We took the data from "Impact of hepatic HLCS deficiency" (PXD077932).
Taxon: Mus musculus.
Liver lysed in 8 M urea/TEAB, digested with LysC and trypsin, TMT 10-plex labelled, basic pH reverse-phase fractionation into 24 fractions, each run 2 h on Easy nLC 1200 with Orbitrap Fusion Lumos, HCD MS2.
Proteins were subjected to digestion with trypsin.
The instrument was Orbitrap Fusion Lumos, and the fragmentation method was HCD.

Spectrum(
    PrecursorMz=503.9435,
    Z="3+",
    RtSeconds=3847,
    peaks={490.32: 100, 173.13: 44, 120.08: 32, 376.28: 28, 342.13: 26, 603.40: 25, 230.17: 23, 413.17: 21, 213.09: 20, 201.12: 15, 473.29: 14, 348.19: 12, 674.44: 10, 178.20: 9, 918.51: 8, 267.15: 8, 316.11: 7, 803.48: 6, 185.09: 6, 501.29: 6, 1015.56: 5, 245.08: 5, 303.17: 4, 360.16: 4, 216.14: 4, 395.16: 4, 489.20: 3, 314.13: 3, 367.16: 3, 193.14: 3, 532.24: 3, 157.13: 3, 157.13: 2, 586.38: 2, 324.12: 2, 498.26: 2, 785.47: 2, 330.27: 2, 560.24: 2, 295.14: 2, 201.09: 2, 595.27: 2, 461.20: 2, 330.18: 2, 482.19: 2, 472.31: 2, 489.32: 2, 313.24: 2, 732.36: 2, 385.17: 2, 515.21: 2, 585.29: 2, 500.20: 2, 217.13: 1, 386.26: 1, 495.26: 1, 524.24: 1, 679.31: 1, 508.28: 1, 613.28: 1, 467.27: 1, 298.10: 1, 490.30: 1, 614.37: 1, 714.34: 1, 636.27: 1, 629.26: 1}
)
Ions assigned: 376.28: y1+, 490.32: y2+, 603.40: y3+, 674.44: y4+, 803.48: y5+, 918.51: y6+, 1015.56: y7+, 508.28: y7++, 201.12: b2+, 348.19: b3+, 495.26: b4+, 472.31: y2-H2O+, 473.29: y2-NH3+, 586.38: y3-NH3+, 785.47: y5-H2O+, 330.18: b3-H2O+, 173.13: a2+, 467.27: a4+, 185.09: int. PD-CO, 201.09: int. EA, 213.09: int. PD, 245.08: int. DE, 267.15: int. FF-CO, 295.14: int. FF, 298.10: int. DEA-H2O, 316.11: int. DEA, 324.12: int. PDE-H2O, 342.13: int. PDE, 360.16: int. FPD, 413.17: int. PDEA, 489.20: int. FPDE, 120.08: imm. F, 230.17: cleaved tag
Interpretation: SLFFPDEAINK[+229.1629]
Certainty: 99%
Lower-ranked matches: none
Bonds covered: 9 of 10 | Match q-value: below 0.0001 | Species: Mus musculus | Measured neutral mass: 1508.809 Da